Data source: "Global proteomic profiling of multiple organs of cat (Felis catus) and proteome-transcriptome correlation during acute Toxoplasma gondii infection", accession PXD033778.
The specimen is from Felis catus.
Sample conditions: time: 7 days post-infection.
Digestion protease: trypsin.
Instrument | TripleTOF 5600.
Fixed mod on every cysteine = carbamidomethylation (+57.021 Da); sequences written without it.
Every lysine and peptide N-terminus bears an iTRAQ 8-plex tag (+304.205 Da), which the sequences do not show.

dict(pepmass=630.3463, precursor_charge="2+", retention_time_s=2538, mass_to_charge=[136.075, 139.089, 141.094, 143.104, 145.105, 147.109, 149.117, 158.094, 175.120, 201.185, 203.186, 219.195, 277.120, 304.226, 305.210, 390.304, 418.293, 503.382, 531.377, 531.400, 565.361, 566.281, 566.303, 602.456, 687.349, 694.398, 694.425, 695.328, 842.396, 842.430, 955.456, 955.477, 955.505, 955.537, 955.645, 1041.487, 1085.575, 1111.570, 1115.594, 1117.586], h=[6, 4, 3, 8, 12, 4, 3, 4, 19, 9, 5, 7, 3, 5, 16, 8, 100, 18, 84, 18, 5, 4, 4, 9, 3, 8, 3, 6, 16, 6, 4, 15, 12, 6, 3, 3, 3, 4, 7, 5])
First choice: IFEYLDR
Estimated probability: 55%
Other contenders: IFEYIDR, probability 35%
Observed mass: 1258.678 Da
Peak annotations under the best match: Imm-Y 136.075, y1-NH3 158.094, y1 175.120, whole tag 305.210, a1 390.304, b1 418.293, b2 565.361, y4 566.281, b3 694.398, y5 695.328, y6 842.396, b6 1085.575